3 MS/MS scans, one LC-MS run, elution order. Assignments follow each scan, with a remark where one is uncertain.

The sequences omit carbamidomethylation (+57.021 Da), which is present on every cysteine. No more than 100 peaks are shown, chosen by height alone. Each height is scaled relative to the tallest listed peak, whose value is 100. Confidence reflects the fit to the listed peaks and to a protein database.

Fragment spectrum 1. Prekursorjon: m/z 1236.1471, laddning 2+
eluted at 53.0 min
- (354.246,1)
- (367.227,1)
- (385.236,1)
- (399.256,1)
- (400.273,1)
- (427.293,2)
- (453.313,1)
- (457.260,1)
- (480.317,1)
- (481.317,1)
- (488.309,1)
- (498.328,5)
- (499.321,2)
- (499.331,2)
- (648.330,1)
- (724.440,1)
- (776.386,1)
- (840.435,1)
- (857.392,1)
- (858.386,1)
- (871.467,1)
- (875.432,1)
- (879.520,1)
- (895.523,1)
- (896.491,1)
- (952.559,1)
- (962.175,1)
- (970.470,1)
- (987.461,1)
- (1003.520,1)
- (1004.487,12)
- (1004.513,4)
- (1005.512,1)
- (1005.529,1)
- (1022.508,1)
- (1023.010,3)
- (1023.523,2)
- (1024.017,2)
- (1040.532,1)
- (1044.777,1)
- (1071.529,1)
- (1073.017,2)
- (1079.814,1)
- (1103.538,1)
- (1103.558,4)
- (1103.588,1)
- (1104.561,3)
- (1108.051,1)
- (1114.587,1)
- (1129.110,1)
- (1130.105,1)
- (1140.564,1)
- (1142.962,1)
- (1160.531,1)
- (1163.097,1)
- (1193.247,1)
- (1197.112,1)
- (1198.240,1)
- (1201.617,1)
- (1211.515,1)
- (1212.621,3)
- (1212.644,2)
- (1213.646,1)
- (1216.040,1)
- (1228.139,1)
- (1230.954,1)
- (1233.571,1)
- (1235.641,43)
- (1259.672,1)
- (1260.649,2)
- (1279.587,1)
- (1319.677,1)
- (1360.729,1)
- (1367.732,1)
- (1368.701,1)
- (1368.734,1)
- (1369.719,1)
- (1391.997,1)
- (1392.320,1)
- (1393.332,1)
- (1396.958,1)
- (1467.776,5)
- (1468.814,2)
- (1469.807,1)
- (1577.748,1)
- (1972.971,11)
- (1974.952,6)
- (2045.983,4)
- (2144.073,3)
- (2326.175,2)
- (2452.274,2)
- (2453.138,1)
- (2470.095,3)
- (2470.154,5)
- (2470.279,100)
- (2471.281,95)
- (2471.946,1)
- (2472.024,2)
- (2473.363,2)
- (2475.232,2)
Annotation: none made
Proposed sequence: unidentified

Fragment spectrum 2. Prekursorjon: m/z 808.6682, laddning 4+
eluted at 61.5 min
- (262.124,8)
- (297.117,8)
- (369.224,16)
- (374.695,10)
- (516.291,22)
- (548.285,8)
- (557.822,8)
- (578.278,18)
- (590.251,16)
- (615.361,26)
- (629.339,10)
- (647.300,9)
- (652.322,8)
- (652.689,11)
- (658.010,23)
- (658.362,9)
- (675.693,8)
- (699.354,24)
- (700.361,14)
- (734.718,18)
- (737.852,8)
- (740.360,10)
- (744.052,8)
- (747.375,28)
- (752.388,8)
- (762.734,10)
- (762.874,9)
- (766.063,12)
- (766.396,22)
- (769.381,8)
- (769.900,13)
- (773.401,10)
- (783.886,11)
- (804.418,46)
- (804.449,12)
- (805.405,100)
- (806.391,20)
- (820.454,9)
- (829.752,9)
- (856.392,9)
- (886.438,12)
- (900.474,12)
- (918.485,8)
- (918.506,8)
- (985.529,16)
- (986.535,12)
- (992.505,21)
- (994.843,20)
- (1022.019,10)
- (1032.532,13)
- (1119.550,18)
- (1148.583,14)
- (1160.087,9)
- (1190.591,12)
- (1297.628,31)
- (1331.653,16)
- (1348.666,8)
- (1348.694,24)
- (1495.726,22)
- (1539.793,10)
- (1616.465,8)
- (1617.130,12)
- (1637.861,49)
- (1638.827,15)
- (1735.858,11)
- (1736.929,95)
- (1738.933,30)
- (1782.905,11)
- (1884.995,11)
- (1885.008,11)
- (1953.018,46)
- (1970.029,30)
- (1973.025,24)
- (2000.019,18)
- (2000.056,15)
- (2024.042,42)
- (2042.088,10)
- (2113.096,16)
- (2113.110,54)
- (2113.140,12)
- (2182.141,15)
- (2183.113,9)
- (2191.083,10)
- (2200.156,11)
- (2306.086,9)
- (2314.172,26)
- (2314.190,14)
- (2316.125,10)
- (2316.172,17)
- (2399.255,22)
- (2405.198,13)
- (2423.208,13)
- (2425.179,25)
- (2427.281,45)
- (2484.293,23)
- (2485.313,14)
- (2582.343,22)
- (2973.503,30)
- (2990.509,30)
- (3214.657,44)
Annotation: none made
Proposed sequence: no confident match

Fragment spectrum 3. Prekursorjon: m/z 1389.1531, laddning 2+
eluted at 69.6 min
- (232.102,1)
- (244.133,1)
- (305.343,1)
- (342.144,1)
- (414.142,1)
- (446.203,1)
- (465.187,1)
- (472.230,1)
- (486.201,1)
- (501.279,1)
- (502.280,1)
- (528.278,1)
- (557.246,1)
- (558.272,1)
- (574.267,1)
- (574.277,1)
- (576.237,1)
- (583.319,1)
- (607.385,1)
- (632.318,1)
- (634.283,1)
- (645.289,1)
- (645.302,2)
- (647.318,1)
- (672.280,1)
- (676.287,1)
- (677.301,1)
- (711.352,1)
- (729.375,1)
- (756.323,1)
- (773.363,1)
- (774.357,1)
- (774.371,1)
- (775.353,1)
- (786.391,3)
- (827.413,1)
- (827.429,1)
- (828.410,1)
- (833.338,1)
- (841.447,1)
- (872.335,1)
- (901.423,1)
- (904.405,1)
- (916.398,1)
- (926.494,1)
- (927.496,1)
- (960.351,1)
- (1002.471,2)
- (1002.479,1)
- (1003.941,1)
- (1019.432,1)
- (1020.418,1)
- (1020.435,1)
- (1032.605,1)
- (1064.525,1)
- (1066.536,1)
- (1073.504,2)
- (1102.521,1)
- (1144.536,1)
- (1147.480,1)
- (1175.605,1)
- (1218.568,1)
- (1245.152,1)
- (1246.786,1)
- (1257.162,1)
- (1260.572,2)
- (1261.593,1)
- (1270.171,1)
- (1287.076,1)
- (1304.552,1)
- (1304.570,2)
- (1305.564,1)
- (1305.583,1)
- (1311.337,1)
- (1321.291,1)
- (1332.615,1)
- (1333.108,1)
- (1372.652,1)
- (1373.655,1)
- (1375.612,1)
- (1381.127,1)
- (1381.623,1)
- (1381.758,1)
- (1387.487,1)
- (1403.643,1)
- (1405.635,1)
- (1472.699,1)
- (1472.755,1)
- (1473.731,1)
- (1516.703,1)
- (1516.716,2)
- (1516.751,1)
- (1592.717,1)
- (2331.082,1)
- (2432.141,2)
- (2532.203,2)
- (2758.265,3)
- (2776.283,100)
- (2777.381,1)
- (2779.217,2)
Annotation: none made
Proposed sequence: no reliable match
Seems to contain ions of: NMVTGAAQMDGAILVCAATDGPMPQTR (2+), giving b4 at 446.203; y4 at 501.279; b6 at 574.267; y5 at 632.318; b7 at 645.302; y6 at 729.375; b8 at 773.363; y7 at 786.391; y8 at 901.423; b9 at 904.405; y9 at 1002.471; b10 at 1019.432; y10 at 1073.504; y11 at 1144.536; b12 at 1147.480; b13 at 1260.572; y12 at 1304.570; b14 at 1373.655; y13 at 1403.643; y14 at 1516.716; y23 at 2331.082; y24 at 2432.141

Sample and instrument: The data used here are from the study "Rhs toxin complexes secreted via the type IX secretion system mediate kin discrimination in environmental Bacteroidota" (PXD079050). organism=Chryseobacterium nematophagum. Experimental condition: material: culture supernatant (secreted proteins); genotype: wild type; time: overnight culture; extract: TCA precipitation. Digestion enzyme: trypsin. Measurements were performed with timsTOF HT as the instrument.